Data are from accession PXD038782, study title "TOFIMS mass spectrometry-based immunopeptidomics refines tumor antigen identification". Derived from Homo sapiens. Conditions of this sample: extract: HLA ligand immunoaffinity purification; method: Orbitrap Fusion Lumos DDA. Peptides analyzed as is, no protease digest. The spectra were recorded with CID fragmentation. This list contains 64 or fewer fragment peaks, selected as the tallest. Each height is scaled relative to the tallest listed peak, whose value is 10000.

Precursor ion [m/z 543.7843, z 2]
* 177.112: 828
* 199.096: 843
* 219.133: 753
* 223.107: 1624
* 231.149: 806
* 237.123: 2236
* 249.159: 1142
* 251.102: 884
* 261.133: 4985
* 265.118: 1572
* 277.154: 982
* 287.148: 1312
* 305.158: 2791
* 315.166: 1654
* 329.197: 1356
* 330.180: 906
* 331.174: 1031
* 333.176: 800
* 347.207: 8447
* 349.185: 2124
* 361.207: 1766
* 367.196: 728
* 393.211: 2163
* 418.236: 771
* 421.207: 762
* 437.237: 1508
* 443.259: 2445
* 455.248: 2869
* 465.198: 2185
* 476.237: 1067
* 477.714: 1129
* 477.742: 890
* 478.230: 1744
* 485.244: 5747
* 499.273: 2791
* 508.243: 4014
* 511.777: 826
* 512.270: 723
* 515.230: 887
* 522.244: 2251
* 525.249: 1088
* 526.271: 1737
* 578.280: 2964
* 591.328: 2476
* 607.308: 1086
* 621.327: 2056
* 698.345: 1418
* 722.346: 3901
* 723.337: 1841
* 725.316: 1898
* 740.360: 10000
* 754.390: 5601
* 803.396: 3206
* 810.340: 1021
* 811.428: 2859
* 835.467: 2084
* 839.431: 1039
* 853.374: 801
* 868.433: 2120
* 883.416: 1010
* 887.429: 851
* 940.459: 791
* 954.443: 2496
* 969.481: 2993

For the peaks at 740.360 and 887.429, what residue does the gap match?
Here the gap is 147.069, a match for phenylalanine (F) with its residue mass of 147.068.

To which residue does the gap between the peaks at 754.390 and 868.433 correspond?
Between the peaks lies a gap of 114.043, matching asparagine (N), for which the residue mass is 114.043.

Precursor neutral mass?
The m/z less the proton mass (1.00728), all multiplied by 2, is 1085.554 Da.

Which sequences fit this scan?
1) KAFPFYNTV (high)

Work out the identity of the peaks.
y6 at 740.36, b3 at 347.21, b8++ at 485.24, b6 at 754.39, y6-H2O at 722.35, b8 at 969.48, b5 at 591.33, b7 at 868.43, y6-NH3 at 723.34, y4-H2O at 478.23, y3-H2O at 315.17, b3-H2O at 329.20, b8-H2O++ at 476.24, b3-NH3 at 330.18, y7 at 887.43, y3 at 333.18, y8-H2O at 940.46, y2 at 219.13

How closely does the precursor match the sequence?
Compared with the calculated m/z (543.7846), the error amounts to -0.5 ppm.